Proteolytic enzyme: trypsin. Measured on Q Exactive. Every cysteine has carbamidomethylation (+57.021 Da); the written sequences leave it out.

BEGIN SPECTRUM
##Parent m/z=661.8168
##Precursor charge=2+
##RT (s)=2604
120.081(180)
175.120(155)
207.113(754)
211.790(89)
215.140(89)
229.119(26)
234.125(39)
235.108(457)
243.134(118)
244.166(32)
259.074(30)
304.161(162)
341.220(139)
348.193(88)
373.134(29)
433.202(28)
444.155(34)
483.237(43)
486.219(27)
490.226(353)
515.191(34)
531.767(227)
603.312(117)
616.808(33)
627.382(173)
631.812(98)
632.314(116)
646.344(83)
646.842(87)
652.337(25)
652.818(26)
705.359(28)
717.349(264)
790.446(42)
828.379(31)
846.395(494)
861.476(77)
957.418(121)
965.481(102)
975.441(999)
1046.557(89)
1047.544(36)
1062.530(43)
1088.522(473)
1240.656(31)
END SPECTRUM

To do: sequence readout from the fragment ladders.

Converting the precursor at m/z 661.8168 (2+) to neutral mass gives 1321.619 Da.

y series | from C-terminus | start H2O + H+ (19.018):
y1 175.120: +156.102 = R
y2 304.161: +129.041 = E
y3 433.202: +129.041 = E
y4 490.226: +57.024 = G
y5 603.312: +113.086 = L/I
y6 717.349: +114.037 = N
y7 846.395: +129.046 = E
y8 975.441: +129.046 = E
y9 1088.522: +113.081 = L/I
Subtract the last y ion from the whole peptide (MH+): 234.10 = tentatively A + Y, or F + S, or H + P, order unknown

b ladder, read from the N-terminal end, beginning with a proton (1.007):
b2 235.108: +234.101 = tentatively A + Y, or F + S, or H + P, order unknown
b3 348.193: +113.085 = L/I

Combined: (234.101 Da)LEENLGEER. These steps give only the mass of each gap. I and L are not distinguished.

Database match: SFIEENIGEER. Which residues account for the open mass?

Gap 234.101 -> SF (234.100)
The whole peptide comes to 1321.615 Da, against 1321.619 measured.

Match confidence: very high
Peak labels: 120.081 = Imm-F | 175.120 = y(1) | 207.113 = a(2) | 215.140 = int. IE-28 | 235.108 = b(2) | 243.134 = int. IE | 304.161 = y(2) | 348.193 = b(3) | 373.134 = int. EEN | 433.202 = y(3) | 486.219 = int. IEEN | 490.226 = y(4) | 603.312 = y(5) | 652.818 = prec-18(2+) | 717.349 = y(6) | 828.379 = y(7)-18 | 846.395 = y(7) | 957.418 = y(8)-18 | 975.441 = y(8) | 1088.522 = y(9)